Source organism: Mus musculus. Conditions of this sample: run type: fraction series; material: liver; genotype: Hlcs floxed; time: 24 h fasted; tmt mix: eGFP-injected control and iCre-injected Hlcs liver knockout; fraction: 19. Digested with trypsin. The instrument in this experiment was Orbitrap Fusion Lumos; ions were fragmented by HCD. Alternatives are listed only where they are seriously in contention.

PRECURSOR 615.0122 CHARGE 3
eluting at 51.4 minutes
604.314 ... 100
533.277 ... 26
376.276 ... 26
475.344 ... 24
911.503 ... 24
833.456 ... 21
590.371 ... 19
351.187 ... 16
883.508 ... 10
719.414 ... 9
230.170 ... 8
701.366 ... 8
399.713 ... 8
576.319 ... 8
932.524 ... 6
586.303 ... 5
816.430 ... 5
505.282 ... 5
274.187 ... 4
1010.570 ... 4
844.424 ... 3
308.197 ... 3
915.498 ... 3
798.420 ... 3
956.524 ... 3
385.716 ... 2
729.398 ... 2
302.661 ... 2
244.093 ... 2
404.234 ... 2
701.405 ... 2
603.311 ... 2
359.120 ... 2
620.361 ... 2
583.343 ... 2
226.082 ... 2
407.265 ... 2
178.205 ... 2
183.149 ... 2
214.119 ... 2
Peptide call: [TMT6plex]-SSEAPPLVNEDVK[TMT6plex] (0.99)
Modifications: a TMT 6/10/11-plex tag on the N-terminus and a TMT 6/10/11-plex tag on K13; Molecular formula: C75[13C]8H137N17[15N]2O27; Monoisotopic mass: 1842.0140 Da; Mass error: +0.4 ppm; Share of listed intensity explained: 87%; Cleavages seen: 11 of 12; From protein: Dolichyl-diphosphooligosaccharide--protein glycosyltransferase subunit 1 (Rpn1, Q91YQ5); Specificity: one end was not made by the enzyme
Explained peaks: 376.276: y1+, 475.344: y2+, 590.371: y3+, 719.414: y4+, 833.456: y5+, 932.524: y6+, 620.361: y9++, 404.234: b2+, 533.277: b3+, 604.314: b4+, 701.366: b5+, 798.420: b6+, 911.503: b7+, 1010.570: b8+, 701.405: y4-H2O+, 816.430: y5-NH3+, 915.498: y6-NH3+, 586.303: b4-H2O+, 505.282: a3+, 576.319: a4+, 883.508: a7+, 214.119: int. VN, 226.082: int. NE-H2O, 244.093: int. NE, 308.197: int. PPL, 359.120: int. NED, 407.265: int. PPLV, 230.170: cleaved tag